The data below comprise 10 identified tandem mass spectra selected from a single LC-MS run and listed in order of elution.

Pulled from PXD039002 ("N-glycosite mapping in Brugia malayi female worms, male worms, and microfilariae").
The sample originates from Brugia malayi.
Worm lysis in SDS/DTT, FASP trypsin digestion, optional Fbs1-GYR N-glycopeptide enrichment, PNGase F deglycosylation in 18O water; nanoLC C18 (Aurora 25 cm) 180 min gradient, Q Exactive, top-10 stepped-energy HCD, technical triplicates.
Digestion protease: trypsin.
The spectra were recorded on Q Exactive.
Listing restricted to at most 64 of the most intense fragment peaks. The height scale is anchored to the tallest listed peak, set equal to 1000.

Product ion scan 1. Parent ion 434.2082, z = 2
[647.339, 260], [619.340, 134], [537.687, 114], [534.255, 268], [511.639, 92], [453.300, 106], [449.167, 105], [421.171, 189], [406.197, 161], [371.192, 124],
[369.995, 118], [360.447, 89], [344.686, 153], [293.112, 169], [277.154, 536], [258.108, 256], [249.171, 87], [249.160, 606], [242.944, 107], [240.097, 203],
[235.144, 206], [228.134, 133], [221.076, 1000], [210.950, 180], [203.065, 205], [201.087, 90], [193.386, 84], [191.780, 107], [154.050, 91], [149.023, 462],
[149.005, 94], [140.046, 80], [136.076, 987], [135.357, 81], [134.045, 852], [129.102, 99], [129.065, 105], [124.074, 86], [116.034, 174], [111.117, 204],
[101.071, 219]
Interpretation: LYEQLSD
Probability: 0.99
Precursor error: -0.4 ppm
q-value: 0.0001
Neutral mass: 866.402 Da
Order taken from the database: L1-Y2
Matched peaks: 134.045 = y1, 221.076 = y2, 277.154 = b2, 406.197 = b3, 534.255 = b4, 647.339 = b5, 116.034 = y1-18, 203.065 = y2-18, 249.160 = a2, 619.340 = a5, 240.097 = internal-EQ-18, 258.108 = internal-EQ, 293.112 = internal-YE, 371.192 = internal-EQL, 421.171 = internal-YEQ, 101.071 = imm. Q, 136.076 = imm. Y

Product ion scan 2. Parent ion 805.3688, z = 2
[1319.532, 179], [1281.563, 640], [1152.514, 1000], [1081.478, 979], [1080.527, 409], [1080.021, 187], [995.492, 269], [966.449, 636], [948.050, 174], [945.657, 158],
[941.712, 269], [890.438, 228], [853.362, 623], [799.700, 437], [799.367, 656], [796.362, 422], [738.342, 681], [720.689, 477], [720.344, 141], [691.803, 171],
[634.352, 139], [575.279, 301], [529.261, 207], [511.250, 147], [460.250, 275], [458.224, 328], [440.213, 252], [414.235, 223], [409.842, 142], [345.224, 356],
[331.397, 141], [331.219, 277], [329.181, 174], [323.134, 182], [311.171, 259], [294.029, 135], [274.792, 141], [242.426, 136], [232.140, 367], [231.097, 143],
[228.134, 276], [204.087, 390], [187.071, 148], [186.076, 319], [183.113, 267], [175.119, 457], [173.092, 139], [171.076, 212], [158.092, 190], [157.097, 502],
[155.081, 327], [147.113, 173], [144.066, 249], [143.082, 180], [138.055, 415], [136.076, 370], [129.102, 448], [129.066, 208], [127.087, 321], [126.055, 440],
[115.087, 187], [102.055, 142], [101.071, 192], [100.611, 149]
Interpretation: VGATEADLDYDDIGR
Probability: 0.99
Precursor error: -2.3 ppm
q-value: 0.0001
Neutral mass: 1608.723 Da
Order taken from the database: V1-G2
Matched peaks: 175.119 = y1, 232.140 = y2, 345.224 = y3, 460.250 = y4, 575.279 = y5, 738.342 = y6, 853.362 = y7, 966.449 = y8, 1081.478 = y9, 1152.514 = y10, 1281.563 = y11, 691.803 = y12^2+, 157.097 = b2, 228.134 = b3, 329.181 = b4, 458.224 = b5, 529.261 = b6, 158.092 = y1-17, 311.171 = b4-18, 440.213 = b5-18, 511.250 = b6-18, 129.102 = a2, 796.362 = parent-18^2+, 101.071 = internal-GA-28, 129.066 = internal-GA, 155.081 = internal-AT-18, 173.092 = internal-AT, 187.071 = internal-AD, 231.097 = internal-TE, 102.055 = imm. E, 136.076 = imm. Y

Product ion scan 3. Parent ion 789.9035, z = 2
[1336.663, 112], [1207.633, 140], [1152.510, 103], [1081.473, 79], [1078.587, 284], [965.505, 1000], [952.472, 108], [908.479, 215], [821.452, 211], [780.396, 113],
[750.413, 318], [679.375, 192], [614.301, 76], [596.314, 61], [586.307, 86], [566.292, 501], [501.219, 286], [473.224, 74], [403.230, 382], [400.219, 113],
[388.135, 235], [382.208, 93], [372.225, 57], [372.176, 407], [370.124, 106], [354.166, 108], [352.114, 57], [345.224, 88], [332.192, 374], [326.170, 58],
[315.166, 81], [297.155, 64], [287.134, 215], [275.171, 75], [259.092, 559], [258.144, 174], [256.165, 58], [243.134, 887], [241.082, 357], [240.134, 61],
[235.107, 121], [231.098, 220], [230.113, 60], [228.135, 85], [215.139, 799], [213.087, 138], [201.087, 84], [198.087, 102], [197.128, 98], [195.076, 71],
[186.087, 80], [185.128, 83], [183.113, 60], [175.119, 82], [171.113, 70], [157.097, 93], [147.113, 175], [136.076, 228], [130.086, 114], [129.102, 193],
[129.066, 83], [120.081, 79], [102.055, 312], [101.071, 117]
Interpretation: IEEELGSAAIYAGQK
Probability: 0.99
Precursor error: -0.8 ppm
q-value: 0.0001
Neutral mass: 1577.792 Da
Order taken from the database: I1-E2
Matched peaks: 147.113 = y1, 275.171 = y2, 332.192 = y3, 403.230 = y4, 566.292 = y5, 679.375 = y6, 750.413 = y7, 821.452 = y8, 908.479 = y9, 965.505 = y10, 1078.587 = y11, 1207.633 = y12, 1336.663 = y13, 243.134 = b2, 372.176 = b3, 501.219 = b4, 614.301 = b5, 129.102 = y1-18, 130.086 = y1-17, 258.144 = y2-17, 315.166 = y3-17, 354.166 = b3-18, 215.139 = a2, 473.224 = a4, 586.307 = a5, 129.066 = internal-AG, 171.113 = internal-LG, 185.128 = internal-AI, 186.087 = internal-GQ, 230.113 = internal-SAA, 231.098 = internal-EE-28, 235.107 = internal-YA, 241.082 = internal-EE-18, 256.165 = internal-AAI, 259.092 = internal-EE, 287.134 = internal-GSAA, 370.124 = internal-EEE-18, 388.135 = internal-EEE, 101.071 = imm. Q, 102.055 = imm. E, 136.076 = imm. Y

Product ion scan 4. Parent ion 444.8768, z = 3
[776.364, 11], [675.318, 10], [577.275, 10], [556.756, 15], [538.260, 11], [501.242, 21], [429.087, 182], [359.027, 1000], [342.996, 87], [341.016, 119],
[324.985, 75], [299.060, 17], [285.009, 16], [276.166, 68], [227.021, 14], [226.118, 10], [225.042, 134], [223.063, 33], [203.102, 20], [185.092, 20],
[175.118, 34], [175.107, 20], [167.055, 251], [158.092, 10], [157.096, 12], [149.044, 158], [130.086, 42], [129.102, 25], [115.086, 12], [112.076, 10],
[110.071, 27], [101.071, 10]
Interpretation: TTEPQTHFDTR
Probability: 0.90
Precursor error: -1.5 ppm
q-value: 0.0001
Neutral mass: 1331.609 Da
Order taken from the database: P4-Q5, F8-D9
Matched peaks: 175.118 = y1, 276.166 = y2, 538.260 = y4, 675.318 = y5, 776.364 = y6, 501.242 = y8^2+, 203.102 = b2, 158.092 = y1-17, 556.756 = y9-18^2+, 185.092 = b2-18, 175.107 = a2, 101.071 = imm. Q, 110.071 = imm. H

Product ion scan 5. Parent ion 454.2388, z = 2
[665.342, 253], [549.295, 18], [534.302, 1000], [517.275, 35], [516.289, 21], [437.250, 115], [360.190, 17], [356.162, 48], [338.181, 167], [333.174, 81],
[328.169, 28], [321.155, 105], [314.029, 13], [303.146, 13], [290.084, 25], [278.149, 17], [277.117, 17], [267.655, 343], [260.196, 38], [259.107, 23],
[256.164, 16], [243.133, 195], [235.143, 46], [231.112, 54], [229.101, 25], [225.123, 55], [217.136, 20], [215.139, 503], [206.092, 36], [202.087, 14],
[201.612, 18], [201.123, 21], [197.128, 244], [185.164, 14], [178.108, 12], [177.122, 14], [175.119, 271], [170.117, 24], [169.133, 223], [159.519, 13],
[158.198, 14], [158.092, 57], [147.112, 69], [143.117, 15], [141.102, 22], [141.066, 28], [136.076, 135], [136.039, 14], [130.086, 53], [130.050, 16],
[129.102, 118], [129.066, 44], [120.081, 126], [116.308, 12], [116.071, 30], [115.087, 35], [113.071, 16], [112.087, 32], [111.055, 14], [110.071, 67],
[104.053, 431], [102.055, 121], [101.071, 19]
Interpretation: ELMPVYR
Probability: 0.99
Precursor error: -0.3 ppm
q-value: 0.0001
Neutral mass: 906.463 Da
Order taken from the database: E1-L2
Matched peaks: 175.119 = y1, 338.181 = y2, 437.250 = y3, 534.302 = y4, 267.655 = y4^2+, 665.342 = y5, 333.174 = y5^2+, 243.133 = b2, 158.092 = y1-17, 321.155 = y2-17, 516.289 = y4-18, 517.275 = y4-17, 225.123 = b2-18, 356.162 = b3-18, 102.055 = a1, 215.139 = a2, 169.133 = internal-PV-28, 197.128 = internal-PV, 229.101 = internal-MP, 328.169 = internal-MPV, 360.190 = internal-PVY, 104.053 = imm. M, 112.087 = imm. R-17, 136.076 = imm. Y

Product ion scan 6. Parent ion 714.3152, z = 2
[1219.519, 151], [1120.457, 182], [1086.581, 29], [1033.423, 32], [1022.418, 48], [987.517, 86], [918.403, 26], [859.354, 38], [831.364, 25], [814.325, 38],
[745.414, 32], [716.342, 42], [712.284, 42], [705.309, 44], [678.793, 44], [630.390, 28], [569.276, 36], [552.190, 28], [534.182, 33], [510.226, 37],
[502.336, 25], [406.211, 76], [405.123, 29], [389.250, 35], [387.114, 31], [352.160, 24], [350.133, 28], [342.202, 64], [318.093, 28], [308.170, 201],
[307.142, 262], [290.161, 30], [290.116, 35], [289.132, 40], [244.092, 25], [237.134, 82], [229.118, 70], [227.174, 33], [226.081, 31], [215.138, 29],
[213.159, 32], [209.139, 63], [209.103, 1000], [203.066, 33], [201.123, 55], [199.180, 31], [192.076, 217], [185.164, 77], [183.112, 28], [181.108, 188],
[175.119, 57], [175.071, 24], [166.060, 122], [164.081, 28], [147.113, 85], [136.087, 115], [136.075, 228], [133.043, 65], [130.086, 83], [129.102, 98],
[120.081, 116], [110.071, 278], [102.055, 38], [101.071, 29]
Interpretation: AHVSDSDFYVC(cam)K
Probability: 0.99
Precursor error: -2.0 ppm
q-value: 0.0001
Neutral mass: 1426.616 Da
Order taken from the database: none
Matched peaks: 147.113 = y1, 307.142 = y2, 406.211 = y3, 569.276 = y4, 716.342 = y5, 831.364 = y6, 918.403 = y7, 1033.423 = y8, 1120.457 = y9, 1219.519 = y10, 678.793 = y11^2+, 209.103 = b2, 308.170 = b3, 510.226 = b5, 712.284 = b7, 859.354 = b8, 1022.418 = b9, 129.102 = y1-18, 130.086 = y1-17, 289.132 = y2-18, 290.116 = y2-17, 290.161 = b3-18, 181.108 = a2, 705.309 = parent-18^2+, 175.071 = internal-SD-28, 203.066 = internal-SD, 209.139 = internal-HV-28, 237.134 = internal-HV, 318.093 = internal-DSD, 350.133 = internal-SDF, 405.123 = internal-SDSD, 110.071 = imm. H, 120.081 = imm. F, 133.043 = imm. C(cam), 136.075 = imm. Y

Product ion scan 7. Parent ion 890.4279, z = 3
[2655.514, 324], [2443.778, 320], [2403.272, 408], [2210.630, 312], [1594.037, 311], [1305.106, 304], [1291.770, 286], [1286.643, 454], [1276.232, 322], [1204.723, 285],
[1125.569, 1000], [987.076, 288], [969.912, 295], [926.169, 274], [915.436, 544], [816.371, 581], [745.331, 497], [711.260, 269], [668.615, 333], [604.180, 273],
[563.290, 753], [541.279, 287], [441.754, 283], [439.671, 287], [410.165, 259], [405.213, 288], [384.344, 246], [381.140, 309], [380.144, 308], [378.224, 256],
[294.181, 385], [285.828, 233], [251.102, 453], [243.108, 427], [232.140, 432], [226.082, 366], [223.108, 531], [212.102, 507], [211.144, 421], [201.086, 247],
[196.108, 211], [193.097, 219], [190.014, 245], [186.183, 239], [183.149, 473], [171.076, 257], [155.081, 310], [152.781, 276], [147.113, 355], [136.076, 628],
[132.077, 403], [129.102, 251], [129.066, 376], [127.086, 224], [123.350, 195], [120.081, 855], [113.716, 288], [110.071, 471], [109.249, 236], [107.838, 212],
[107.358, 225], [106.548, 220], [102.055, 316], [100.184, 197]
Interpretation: AENQYGISGPNAVNEPIVAC(cam)YQFK
Probability: 0.90
Precursor error: +1.0 ppm
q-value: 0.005
Neutral mass: 2668.262 Da
Order taken from the database: A1-E2, N3-E15, P16-I17, C20-Q22
Matched peaks: 147.113 = y1, 294.181 = y2, 745.331 = y5, 816.371 = y6, 915.436 = y7, 1125.569 = y9, 563.290 = y9^2+, 201.086 = b2, 129.102 = y1-18, 405.213 = y3-17, 541.279 = internal-PIVAC(cam), 102.055 = imm. E, 120.081 = imm. F, 136.076 = imm. Y

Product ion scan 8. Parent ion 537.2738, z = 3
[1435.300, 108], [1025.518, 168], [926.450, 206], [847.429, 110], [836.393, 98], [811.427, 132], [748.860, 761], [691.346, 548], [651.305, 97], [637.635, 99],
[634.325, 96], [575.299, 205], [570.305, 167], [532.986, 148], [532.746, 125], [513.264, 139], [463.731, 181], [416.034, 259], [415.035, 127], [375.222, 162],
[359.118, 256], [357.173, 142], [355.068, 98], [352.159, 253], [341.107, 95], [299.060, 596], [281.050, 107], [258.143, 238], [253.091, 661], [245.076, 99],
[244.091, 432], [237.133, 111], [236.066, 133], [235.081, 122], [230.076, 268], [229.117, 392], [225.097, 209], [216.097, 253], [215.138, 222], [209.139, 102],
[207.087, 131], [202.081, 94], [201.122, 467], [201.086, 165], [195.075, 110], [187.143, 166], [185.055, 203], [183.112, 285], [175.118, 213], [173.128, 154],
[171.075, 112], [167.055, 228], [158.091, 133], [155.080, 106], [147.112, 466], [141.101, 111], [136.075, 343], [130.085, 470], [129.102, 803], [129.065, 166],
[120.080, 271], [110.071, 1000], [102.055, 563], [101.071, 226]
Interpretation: LDNEIVDHVAEVEK
Probability: 0.99
Precursor error: +0.0 ppm
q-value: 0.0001
Neutral mass: 1608.800 Da
Order taken from the database: E4-I5, H8-V9, A10-E11, V12-E13
Matched peaks: 147.112 = y1, 375.222 = y3, 575.299 = y5, 811.427 = y7, 926.450 = y8, 463.731 = y8^2+, 1025.518 = y9, 513.264 = y9^2+, 634.325 = y11^2+, 691.346 = y12^2+, 748.860 = y13^2+, 229.117 = b2, 129.102 = y1-18, 130.085 = y1-17, 258.143 = y2-18, 201.122 = a2, 341.107 = internal-DNE-18, 352.159 = internal-VDH, 357.173 = internal-NEI, 359.118 = internal-DNE, 102.055 = imm. E, 110.071 = imm. H

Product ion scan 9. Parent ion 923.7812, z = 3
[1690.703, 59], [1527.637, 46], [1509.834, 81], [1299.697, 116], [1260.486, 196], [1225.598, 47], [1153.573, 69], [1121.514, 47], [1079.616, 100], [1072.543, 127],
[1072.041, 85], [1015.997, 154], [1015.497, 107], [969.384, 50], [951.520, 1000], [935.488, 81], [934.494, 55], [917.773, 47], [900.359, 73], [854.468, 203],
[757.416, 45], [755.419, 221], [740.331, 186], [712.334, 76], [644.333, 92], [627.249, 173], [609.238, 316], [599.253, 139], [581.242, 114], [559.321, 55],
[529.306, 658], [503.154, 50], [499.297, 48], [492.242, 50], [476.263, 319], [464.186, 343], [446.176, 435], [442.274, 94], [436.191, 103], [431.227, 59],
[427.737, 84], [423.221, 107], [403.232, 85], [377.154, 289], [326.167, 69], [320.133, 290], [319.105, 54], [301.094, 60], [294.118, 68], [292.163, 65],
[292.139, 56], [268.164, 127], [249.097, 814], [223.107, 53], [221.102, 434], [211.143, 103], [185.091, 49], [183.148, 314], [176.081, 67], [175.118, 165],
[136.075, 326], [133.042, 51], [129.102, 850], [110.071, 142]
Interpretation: (pyro)-QHAGSYIC(cam)SASDPIGYKPPIDSPVAR
Probability: 0.99
Precursor error: -0.4 ppm
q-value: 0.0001
Neutral mass: 2768.322 Da
Order taken from the database: Q1-H2, S9-D12, P13-I14, P23-A25
Matched peaks: 175.118 = y1, 442.274 = y4, 529.306 = y5, 644.333 = y6, 757.416 = y7, 854.468 = y8, 427.737 = y8^2+, 951.520 = y9, 476.263 = y9^2+, 1079.616 = y10, 1299.697 = y12, 1509.834 = y14, 755.419 = y14^2+, 935.488 = y18^2+, 1015.497 = y19^2+, 1072.041 = y20^2+, 1153.573 = y21^2+, 1225.598 = y23^2+, 249.097 = b2, 320.133 = b3, 377.154 = b4, 464.186 = b5, 627.249 = b6, 740.331 = b7, 900.359 = b8, 1260.486 = b12, 1527.637 = b15, 1690.703 = b16, 934.494 = y9-17, 446.176 = b5-18, 609.238 = b6-18, 969.384 = b9-18, 221.102 = a2, 292.139 = a3, 436.191 = a5, 599.253 = a6, 712.334 = a7, 917.773 = parent-18^3+, 183.148 = internal-PI-28, 185.091 = internal-SP, 211.143 = internal-PI, 268.164 = internal-PIG, 292.163 = internal-YK, 301.094 = internal-C(cam)SA-18, 319.105 = internal-C(cam)SA, 326.167 = internal-DPI, 423.221 = internal-PPID, 431.227 = internal-PIGY, 559.321 = internal-PIGYK, 110.071 = imm. H, 133.042 = imm. C(cam), 136.075 = imm. Y, 1015.997 = y19^2+ 13C, 1072.543 = y20^2+ 13C

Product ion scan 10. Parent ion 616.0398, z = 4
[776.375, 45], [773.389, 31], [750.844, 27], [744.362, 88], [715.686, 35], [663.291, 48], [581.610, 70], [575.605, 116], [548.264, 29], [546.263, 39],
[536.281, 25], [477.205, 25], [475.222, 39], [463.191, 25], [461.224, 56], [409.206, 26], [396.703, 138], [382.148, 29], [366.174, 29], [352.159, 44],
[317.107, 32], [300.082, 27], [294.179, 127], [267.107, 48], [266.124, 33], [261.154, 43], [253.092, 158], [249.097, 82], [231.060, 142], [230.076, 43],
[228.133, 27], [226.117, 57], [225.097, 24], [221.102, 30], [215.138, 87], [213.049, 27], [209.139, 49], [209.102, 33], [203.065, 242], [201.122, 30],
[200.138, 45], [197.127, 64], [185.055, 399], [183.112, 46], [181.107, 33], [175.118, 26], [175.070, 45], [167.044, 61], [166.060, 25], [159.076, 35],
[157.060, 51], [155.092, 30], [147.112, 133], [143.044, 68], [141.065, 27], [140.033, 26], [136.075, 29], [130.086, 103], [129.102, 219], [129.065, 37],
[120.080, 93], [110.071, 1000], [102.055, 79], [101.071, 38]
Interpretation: DDSDNLEHVDLAHQVNIHDFK
Probability: 0.90
Precursor error: -0.2 ppm
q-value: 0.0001
Neutral mass: 2460.130 Da
Order taken from the database: S3-V15, N16-I17
Matched peaks: 147.112 = y1, 294.179 = y2, 409.206 = y3, 546.263 = y4, 773.389 = y6, 744.362 = y19^3+, 231.060 = b2, 129.102 = y1-18, 130.086 = y1-17, 213.049 = b2-18, 300.082 = b3-18, 203.065 = a2, 181.107 = internal-AH-28, 200.138 = internal-NL-28, 209.102 = internal-AH, 225.097 = internal-HD-28, 228.133 = internal-NL, 230.076 = internal-DN, 249.097 = internal-EH-18, 253.092 = internal-HD, 266.124 = internal-HQ, 267.107 = internal-EH, 317.107 = internal-SDN, 352.159 = internal-HVD, 366.174 = internal-EHV, 101.071 = imm. Q, 102.055 = imm. E, 110.071 = imm. H, 120.080 = imm. F